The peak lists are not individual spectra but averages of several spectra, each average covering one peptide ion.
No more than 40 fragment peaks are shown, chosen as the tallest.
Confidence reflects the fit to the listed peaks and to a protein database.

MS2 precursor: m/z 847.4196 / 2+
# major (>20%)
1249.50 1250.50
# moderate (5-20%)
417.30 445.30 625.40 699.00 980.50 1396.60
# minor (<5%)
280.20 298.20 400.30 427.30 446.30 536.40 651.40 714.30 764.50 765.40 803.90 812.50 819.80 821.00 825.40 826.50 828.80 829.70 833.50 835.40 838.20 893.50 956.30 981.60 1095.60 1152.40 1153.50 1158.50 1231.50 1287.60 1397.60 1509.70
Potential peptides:
* SPLFPGDSEIDEIFK (99%)
PTMs: none; Elemental formula: C78H116N16O26; Theoretical neutral mass: 1692.8247 Da; Cleavages seen: 7 of 14; Source protein: Cyclin-dependent kinase 1 (cdc2, P04551); Protein positions: 207-221; Species: Schizosaccharomyces pombe
Ions assigned:
m/z 280.20: b3-H2O+
m/z 298.20: b3+
m/z 417.30: a4+
m/z 427.30: b4-H2O+
m/z 445.30: b4+
m/z 446.30: b4+ M+1
m/z 536.40: y4+
m/z 625.40: y11++
m/z 651.40: y5+
m/z 699.00: y12++
m/z 714.30: b7+
m/z 838.20: parent-H2O++
m/z 980.50: y8+
m/z 981.60: y8+ M+1
m/z 1152.40: y10+
m/z 1153.50: y10+ M+1
m/z 1158.50: b11+
m/z 1231.50: y11-H2O+
m/z 1249.50: y11+
m/z 1250.50: y11+ M+1
m/z 1287.60: b12+
m/z 1396.60: y12+
m/z 1397.60: y12+ M+1

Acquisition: Species sampled: Schizosaccharomyces pombe. Method used for fragmentation: CID. Fragments were measured at unit resolution, so match them within 0.5 m/z.